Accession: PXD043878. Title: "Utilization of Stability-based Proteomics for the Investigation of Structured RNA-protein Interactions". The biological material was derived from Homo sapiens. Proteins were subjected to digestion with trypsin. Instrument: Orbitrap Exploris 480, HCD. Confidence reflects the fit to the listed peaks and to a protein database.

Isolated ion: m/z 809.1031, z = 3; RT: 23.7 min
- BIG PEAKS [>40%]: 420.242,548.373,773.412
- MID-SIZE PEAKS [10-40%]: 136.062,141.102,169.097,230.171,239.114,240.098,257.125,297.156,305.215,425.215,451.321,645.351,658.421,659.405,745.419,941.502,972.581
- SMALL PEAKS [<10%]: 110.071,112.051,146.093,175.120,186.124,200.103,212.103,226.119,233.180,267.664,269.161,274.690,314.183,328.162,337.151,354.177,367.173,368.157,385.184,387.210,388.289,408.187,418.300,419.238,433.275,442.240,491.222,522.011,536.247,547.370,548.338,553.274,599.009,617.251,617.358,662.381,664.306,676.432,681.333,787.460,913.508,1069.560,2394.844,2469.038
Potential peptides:
* [TMTpro]-DPQQPAQQQQPAQQPK[TMTpro] (confidence 99%)
Modified residues: a TMTpro tag on the N-terminus and a TMTpro tag on K16; Molecular formula: C92[13C]14H171N27[15N]4O33; Theoretical neutral mass: 2424.3007 Da; Precursor mass error: -5.4 ppm; Matched intensity: 69%; Bonds covered: 9 of 15; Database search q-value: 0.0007; Protein match: Cyclin-K (CCNK, O75909); Position in protein: 306-321; Protein's organism: Homo sapiens; Residues whose order the peaks leave open: P2-Q3, P5-A6, P11-Q13
Annotated peaks:
141.10	internal-PA-CO
169.10	internal-PA
200.10	internal-AQ
226.12	internal-PQ
257.13	internal-QQ
274.69	y2^2+
297.16	internal-QPA
305.22	intact tag
328.16	internal-AQQ
354.18	internal-PQQ
385.18	internal-QQQ
420.24	b1
425.22	internal-QQPA
451.32	y1
548.37	y2
553.27	internal-PAQQQ
617.36	a3
645.35	b3
658.42	y3-H2O
659.41	y3-NH3
676.43	y3
681.33	internal-PAQQQQ
745.42	a4
773.41	b4
787.46	y4-NH3
913.51	a6
941.50	b6
972.58	y6
1069.56	b7